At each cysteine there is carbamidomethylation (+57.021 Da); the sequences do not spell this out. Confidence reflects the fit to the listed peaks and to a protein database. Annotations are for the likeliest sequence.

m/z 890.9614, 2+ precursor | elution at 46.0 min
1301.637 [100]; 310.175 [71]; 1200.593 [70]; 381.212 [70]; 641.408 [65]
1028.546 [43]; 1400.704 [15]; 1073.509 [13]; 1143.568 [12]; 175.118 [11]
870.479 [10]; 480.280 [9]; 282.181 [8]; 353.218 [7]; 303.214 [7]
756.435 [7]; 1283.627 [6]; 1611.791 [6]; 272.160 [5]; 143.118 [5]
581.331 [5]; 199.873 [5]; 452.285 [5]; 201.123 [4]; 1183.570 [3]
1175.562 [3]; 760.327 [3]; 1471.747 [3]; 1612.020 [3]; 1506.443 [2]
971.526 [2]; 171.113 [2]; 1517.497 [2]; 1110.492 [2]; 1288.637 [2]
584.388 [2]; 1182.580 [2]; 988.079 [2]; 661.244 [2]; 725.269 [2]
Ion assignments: 143.118 [internal VA-CO]; 171.113 [internal VA]; 175.118 [y1]; 201.123 [internal VT]; 272.160 [internal AVT]; 282.181 [a3]; 303.214 [y2]; 310.175 [b3]; 353.218 [a4]; 381.212 [b4]; 452.285 [a5]; 480.280 [b5]; 581.331 [b6]; 584.388 [y5]; 641.408 [y6]; 756.435 [y7]; 870.479 [y8]; 971.526 [y9]; 1028.546 [y10]; 1143.568 [y11]; 1182.580 [y12-H2O]; 1183.570 [y12-NH3]; 1200.593 [y12]; 1283.627 [y13-H2O]; 1301.637 [y13]; 1400.704 [y14]; 1471.747 [y15]
First choice: [Gln->pyro-Glu]-QVVAVTGDGTNDGPALKR
Confidence: high
Other contenders: none in contention
Mods: cyclisation to pyroglutamate on the N-terminus; Formula: C75H125N23O27; Monoisotopic mass: 1779.9115 Da; Share of listed intensity explained: 92%; Bonds covered: 13 of 17

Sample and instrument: Material from Schistosoma mansoni was analysed. Recorded for this sample: material: esophageal fragment of adult worm; time: adult, 45 days after mouse infection. enzyme=trypsin. The measurements were made on Q Exactive HF.